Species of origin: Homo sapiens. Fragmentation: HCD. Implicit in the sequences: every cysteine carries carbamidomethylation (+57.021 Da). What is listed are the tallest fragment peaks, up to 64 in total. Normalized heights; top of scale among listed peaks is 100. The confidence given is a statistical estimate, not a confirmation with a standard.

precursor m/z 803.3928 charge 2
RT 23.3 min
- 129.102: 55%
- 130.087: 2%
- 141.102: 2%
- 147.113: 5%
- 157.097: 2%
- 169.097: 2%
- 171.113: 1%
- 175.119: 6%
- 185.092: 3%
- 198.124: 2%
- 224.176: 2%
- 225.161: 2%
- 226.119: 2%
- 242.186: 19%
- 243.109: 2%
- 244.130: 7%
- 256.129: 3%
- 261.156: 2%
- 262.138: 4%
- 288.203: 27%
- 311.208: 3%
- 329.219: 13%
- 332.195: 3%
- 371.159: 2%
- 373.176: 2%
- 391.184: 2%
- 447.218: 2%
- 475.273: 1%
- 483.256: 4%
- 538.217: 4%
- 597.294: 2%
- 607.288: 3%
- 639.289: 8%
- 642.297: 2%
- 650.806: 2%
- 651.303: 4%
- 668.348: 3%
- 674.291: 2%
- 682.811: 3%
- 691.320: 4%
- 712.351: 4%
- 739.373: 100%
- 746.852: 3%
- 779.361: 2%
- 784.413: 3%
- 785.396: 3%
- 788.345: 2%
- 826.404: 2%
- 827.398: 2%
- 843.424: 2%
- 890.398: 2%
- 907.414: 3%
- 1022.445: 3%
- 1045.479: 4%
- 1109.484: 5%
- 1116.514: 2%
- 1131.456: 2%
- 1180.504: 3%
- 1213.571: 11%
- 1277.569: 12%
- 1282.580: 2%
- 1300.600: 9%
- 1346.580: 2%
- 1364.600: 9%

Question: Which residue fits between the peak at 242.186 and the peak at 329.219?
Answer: Gap of 87.033 observed, consistent with residue mass 87.032 for serine (S).

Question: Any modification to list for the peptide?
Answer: Yes. Present: oxidation on M11.

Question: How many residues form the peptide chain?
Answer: Number of residues: 14.

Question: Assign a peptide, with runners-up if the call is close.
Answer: LKSPASDQQLM[Oxidation]EDK (99%)

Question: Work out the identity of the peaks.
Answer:
  129.10 y1-H2O
  242.19 b2
  329.22 b3
  1277.57 y11
  1213.57 y11-CH4SO
  1300.60 y12-CH4SO
  1364.60 y12
  639.29 y11^2
  244.13 y2-H2O
  1109.48 y9
  147.11 y1
  1045.48 y9-CH4SO
  538.22 y4
  262.14 y2
  651.30 y5
  311.21 b3-H2O
  907.41 y7
  682.81 y12^2
  746.85 y13^2
  607.29 y11-CH4SO^2
  256.13 int(SPA)
  1022.45 y8
  1116.51 y10-CH4SO
  1346.58 y12-H2O
  843.42 y7-CH4SO
  391.18 y3
  373.18 y3-H2O
  779.36 y6
  650.81 y12-CH4SO^2
  890.40 y7-NH3
  224.18 b2-H2O
  130.09 y1-NH3
  225.16 b2-NH3
  674.29 y12-NH3^2
  371.16 int(PASD)

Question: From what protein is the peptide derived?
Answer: All-trans-retinol dehydrogenase [NAD(+)] ADH4 (ADH4, P08319), residues 119 to 132.